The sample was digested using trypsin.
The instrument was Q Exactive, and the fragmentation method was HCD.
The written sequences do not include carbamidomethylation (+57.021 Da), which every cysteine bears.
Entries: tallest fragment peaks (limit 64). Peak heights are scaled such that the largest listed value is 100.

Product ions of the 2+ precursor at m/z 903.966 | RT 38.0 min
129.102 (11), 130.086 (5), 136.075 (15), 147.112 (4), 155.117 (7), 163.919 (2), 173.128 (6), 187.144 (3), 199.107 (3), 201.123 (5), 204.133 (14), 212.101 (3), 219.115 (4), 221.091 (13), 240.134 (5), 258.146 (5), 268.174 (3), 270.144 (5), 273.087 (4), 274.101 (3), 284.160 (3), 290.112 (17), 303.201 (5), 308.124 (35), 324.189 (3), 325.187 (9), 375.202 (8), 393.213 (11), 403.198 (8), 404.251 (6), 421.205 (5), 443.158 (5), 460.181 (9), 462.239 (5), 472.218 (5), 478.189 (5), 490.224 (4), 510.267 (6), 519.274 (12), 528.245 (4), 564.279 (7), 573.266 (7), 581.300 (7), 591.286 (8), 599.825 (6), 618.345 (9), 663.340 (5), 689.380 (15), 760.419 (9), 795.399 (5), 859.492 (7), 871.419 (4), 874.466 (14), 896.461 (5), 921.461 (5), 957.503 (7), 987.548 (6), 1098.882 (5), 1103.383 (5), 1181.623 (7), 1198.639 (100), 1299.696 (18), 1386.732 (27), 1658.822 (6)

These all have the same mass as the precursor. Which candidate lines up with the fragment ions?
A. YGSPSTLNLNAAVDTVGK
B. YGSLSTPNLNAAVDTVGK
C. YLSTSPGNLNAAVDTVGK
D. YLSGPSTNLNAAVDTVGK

Answer: B
Matches among the b and y ions: 12 for A, 17 for B, 10 for C and 12 for D.

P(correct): 99%
Annotation: 1198.639 y12, 308.124 b3, 1386.732 y14, 1299.696 y13, 290.112 b3-H2O, 689.380 y7, 136.075 imm(Y), 204.133 y2, 874.466 y9, 221.091 b2, 519.274 y5, 129.102 y1-H2O, 393.213 a4, 760.419 y8, 618.345 y6, 325.187 int PNL, 591.286 b6-H2O, 403.198 b4-H2O, 1181.623 y12-NH3, 581.300 int PNLNAA, 510.267 int PNLNA, 599.825 y12^2+, 173.128 int SL-CO, 404.251 y4, 987.548 y10, 303.201 y3, 240.134 int GSL-H2O, 201.123 int SL, 130.086 y1-NH3, 421.205 b4, 258.146 int GSL, 490.224 b5-H2O, 147.112 y1, 199.107 int TP, 212.101 int PN